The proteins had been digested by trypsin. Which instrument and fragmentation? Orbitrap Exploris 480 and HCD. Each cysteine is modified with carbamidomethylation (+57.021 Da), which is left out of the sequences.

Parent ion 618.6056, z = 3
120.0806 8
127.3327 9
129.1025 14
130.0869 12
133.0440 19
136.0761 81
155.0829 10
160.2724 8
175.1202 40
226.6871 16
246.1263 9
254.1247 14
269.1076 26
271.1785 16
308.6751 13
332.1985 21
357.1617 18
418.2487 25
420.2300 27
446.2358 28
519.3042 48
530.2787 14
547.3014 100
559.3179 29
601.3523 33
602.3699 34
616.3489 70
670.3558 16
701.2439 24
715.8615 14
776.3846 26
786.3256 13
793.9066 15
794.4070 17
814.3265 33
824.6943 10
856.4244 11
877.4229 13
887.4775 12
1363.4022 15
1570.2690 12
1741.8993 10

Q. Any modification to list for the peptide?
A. No modification to report.

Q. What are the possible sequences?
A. MHMEDGIYTCPVCIK
Estimated probability: 99%

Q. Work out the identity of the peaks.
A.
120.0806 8 n/a
127.3327 9 n/a
129.1025 14 y1-H2O
130.0869 12 y1-NH3
133.0440 19 imm C(cam)
136.0761 81 imm Y
155.0829 10 n/a
160.2724 8 n/a
175.1202 40 n/a
226.6871 16 n/a
246.1263 9 n/a
254.1247 14 n/a
269.1076 26 b2
271.1785 16 n/a
308.6751 13 y5++
332.1985 21 n/a
357.1617 18 internal-CPV
418.2487 25 n/a
420.2300 27 y3
446.2358 28 n/a
519.3042 48 y4
530.2787 14 n/a
547.3014 100 n/a
559.3179 29 n/a
601.3523 33 n/a
602.3699 34 n/a
616.3489 70 y5
670.3558 16 n/a
701.2439 24 b6
715.8615 14 n/a
776.3846 26 y6
786.3256 13 n/a
793.9066 15 n/a
794.4070 17 n/a
814.3265 33 b7
824.6943 10 n/a
856.4244 11 n/a
877.4229 13 y7
887.4775 12 n/a
1363.4022 15 n/a
1570.2690 12 n/a
1741.8993 10 n/a